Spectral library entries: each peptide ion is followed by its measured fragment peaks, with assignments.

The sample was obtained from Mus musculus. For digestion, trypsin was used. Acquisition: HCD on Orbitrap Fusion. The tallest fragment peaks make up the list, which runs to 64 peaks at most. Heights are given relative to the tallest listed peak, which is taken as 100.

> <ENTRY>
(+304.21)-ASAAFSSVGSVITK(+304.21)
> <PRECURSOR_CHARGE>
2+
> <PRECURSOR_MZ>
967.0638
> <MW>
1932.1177
m/z	Relative intensity [%]	label
109.065	9
120.080	10	imm(F)
144.697	9
149.343	11
149.506	9
149.525	17
149.534	18
149.544	30
149.553	48
149.563	100
149.573	52
149.583	42
149.592	20
149.601	17
149.609	9
149.665	9
158.340	9
173.498	25
174.542	11
193.014	11
216.578	11
230.170	20
231.761	12
305.215	24	intact tag
376.254	38	b1
382.094	11
387.826	12
419.260	19
437.483	12
451.321	68	y1
463.286	18	b2
469.393	13
507.516	12
508.345	20
512.126	13
534.322	24	b3
550.300	20
552.370	44	y2
579.382	13
605.362	47	b4
656.191	15
665.452	32	y3
674.299	13
752.427	15	b5
764.523	22	y4
811.461	15	a6
839.461	19	b6
851.555	16	y5
853.483	18
908.486	21	b7-H2O
908.578	29	y6
926.494	16	b7
935.018	31
956.706	15
1007.546	26	b8-H2O
1066.161	14
1094.671	19	y8
1096.349	14
1250.671	23	b11-H2O
1381.761	23	b12
1771.970	17
1773.012	23
1778.004	18
1849.061	19
$$$$
Chance of being right: 0.99